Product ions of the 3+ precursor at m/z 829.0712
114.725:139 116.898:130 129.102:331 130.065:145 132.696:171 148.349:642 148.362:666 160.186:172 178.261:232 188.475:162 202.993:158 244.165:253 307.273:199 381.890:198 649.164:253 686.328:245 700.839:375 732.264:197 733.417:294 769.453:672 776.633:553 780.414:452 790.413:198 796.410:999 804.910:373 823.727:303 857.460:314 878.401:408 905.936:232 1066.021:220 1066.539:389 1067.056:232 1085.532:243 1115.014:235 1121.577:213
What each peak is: 129.102 y1-18; 244.165 y2; 700.839 y11^2; 780.414 y7-98; 796.410 parent-98^3; 878.401 y7; 905.936 y15^2; 1066.021 y19-98^2; 1085.532 b10; 1115.014 y19^2
Candidates, best first:
#1 KQDTTTPVVDKHEQPQIES[Phospho]PK - 75%
#2 other - 25%

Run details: The sample: organism: Saccharomyces cerevisiae. The proteins underwent trypsin digestion. Ions fragmented via HCD.